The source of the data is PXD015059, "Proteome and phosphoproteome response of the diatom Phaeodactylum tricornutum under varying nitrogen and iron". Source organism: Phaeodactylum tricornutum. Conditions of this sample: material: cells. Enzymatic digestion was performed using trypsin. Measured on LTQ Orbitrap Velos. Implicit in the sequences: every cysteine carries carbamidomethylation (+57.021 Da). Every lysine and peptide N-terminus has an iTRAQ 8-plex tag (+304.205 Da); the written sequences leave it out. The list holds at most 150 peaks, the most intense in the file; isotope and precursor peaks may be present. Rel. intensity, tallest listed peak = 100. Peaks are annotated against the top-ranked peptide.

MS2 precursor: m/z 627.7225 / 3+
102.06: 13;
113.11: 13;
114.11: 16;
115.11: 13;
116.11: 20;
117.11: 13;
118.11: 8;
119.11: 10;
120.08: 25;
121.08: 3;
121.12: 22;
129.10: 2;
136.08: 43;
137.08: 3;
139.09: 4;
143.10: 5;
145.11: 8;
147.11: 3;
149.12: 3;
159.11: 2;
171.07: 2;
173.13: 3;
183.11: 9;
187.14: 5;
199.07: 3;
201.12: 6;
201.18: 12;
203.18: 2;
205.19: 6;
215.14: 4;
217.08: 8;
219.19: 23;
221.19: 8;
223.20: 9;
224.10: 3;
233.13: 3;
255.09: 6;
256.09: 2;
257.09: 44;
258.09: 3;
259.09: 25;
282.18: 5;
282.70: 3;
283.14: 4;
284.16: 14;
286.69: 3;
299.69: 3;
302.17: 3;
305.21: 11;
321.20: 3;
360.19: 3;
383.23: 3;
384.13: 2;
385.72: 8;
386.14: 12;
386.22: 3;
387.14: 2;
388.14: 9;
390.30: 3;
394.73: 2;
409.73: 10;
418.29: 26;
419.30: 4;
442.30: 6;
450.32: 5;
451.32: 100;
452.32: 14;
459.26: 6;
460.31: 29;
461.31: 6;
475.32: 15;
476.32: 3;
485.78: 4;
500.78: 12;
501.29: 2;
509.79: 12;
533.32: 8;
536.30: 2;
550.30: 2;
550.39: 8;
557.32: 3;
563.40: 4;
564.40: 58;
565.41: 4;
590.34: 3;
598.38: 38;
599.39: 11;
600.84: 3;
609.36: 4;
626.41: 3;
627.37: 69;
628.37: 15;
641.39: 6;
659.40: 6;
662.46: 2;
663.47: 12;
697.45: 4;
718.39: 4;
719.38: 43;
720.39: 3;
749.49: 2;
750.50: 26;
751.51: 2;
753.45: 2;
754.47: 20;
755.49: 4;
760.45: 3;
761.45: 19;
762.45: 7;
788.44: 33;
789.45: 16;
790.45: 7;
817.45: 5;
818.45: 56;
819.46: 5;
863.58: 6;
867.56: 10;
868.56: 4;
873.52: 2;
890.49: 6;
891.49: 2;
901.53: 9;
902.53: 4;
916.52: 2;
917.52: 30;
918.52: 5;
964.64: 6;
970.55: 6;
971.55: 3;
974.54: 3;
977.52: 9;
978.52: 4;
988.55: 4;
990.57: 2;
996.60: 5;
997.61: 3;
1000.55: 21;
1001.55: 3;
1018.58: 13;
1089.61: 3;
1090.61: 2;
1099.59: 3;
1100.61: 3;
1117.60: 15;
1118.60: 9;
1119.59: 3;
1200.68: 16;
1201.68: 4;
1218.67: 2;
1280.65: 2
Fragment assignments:
| m/z | ion |
|---|---|
| 451.32 | y(1) +K |
| 564.40 | y(2) +I |
| 282.70 | y(2)(2+) |
| 663.47 | y(3) +V |
| 750.50 | y(4) +S |
| 863.58 | y(5) +L |
| 964.64 | y(6) +T |
| 418.29 | b(1) +L |
| 533.32 | b(2) +D |
| 590.34 | b(3) +G |
| 719.38 | b(4) +E |
| 818.45 | b(5) +V |
| 917.52 | b(6) +V |
| 1018.58 | b(7) +T |
| 1000.55 | b(7)-H2O |
| 1200.68 | b(9)-H2O |
| 390.30 | a(1) |
| 990.57 | a(7) |
| 284.16 | internal TLS-H2O |
| 302.17 | internal TLS |
| 102.06 | immonium E |
| 305.21 | whole tag |
| 113.11 | reporter ion |
| 114.11 | reporter ion |
| 115.11 | reporter ion |
| 116.11 | reporter ion |
| 117.11 | reporter ion |
| 118.11 | reporter ion |
| 119.11 | reporter ion |
| 121.12 | reporter ion |
| 419.30 | b(1)+i |
| 452.32 | y(1)+i |
| 720.39 | b(4)+i |
| 751.51 | y(4)+i |
| 819.46 | b(5)+i |
| 1201.68 | b(9)-H2O+i |
Peptide call: LDGEVVTLSVIK (firm)
Modifications: only the fixed ones
Elemental formula: C71[13C]14H149N19[15N]2O25
Calculated mass: 1880.1444 Da
Precursor error: +0.7 ppm
Share of listed intensity explained: 41%
Protein's organism: Phaeodactylum tricornutum
Neutral mass: 1880.146 Da
Order taken from the database: none